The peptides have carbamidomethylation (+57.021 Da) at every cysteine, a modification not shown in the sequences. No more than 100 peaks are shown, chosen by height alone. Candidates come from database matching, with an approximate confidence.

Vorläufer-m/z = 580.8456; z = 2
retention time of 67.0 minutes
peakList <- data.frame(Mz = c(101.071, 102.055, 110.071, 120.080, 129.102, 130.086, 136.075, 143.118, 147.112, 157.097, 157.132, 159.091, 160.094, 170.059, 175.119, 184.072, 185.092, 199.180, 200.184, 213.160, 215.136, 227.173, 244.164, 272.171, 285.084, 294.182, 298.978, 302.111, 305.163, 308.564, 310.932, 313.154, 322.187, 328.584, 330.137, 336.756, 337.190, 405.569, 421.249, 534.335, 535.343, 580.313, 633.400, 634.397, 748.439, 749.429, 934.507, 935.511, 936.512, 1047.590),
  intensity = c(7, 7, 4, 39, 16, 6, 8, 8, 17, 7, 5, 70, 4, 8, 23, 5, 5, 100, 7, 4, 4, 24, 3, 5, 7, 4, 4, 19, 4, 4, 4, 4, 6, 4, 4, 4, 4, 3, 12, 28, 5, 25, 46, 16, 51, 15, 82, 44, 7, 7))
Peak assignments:
| m/z | ion |
|---|---|
| 175.119 | y1 +R |
| 322.187 | y2 +F |
| 421.249 | y3 +V |
| 534.335 | y4 +L |
| 633.400 | y5 +V |
| 748.439 | y6 +D |
| 934.507 | y7 +W |
| 1047.590 | y8 +L |
| 227.173 | b2 +LL |
| 305.163 | y2-NH3 |
| 199.180 | a2 |
| 213.160 | int. VL |
| 302.111 | int. WD |
| 120.080 | immonium F |
| 159.091 | immonium W |
| 160.094 | immonium W 13C |
| 200.184 | a2 13C |
| 535.343 | y4 13C |
| 935.511 | y7 13C |
| 936.512 | y7 13C2 |
Possible sequences: {"LLWDVLVFR": "99%"}
Mods: none
Calculated mass: 1159.6754 Da
Share of listed intensity explained: 73%
Backbone bonds with an ion: 8 of 8
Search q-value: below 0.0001
Observed mass: 1159.677 Da
Order not shown by the fragments: none

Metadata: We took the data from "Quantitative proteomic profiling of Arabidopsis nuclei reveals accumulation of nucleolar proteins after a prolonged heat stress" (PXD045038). Origin (species): Arabidopsis thaliana. Protease used: trypsin. Instrument for these spectra: Q Exactive Plus.